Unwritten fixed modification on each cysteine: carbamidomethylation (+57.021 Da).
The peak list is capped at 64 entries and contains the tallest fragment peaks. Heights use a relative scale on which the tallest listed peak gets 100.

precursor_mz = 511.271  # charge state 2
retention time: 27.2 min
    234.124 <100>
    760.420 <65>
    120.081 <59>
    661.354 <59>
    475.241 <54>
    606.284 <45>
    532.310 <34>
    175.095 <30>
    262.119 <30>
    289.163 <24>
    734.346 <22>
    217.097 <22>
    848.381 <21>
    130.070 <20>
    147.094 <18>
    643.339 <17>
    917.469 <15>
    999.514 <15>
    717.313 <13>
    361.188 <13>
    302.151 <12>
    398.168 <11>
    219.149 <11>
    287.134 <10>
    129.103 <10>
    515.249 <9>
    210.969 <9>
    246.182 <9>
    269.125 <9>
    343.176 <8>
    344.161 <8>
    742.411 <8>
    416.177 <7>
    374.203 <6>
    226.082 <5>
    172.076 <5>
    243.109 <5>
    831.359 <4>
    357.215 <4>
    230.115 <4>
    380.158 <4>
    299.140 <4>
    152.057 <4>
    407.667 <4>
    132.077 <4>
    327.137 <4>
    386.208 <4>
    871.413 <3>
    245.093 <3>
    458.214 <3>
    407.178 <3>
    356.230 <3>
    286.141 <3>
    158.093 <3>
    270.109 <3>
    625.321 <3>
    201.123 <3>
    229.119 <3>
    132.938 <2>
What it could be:
1. NFVEGTQVK 0.99
Modifications: none | Calculated monoisotopic mass: 1020.5240 Da | Share of listed intensity explained: 53% | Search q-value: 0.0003 | Protein: HlyD family secretion protein (BruAb1_0317, Q57F67) | Location: 79-87 | Organism: Brucella abortus
Interpreted peaks: Imm-F (120.08); y1-H2O (129.10); internal VE-CO (201.12); internal VE (229.12); internal TQ (230.12); a2 (234.12); b2-NH3 (245.09); y2 (246.18); b2 (262.12); internal GTQ-H2O (269.13); internal VEG (286.14); internal GTQ (287.13); b3-H2O (343.18); b3-NH3 (344.16); y3-H2O (356.23); y3-NH3 (357.22); b3 (361.19); internal EGTQ (416.18); y5 (532.31); y6-H2O (643.34); y6 (661.35); y7-H2O (742.41); y7 (760.42)

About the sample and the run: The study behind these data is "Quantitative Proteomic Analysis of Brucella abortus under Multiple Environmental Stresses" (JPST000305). The material is from Brucella abortus. The sample: strain: 104-M; material: cells. Digestion of the proteins employed trypsin. Note that the instrument was Q Exactive.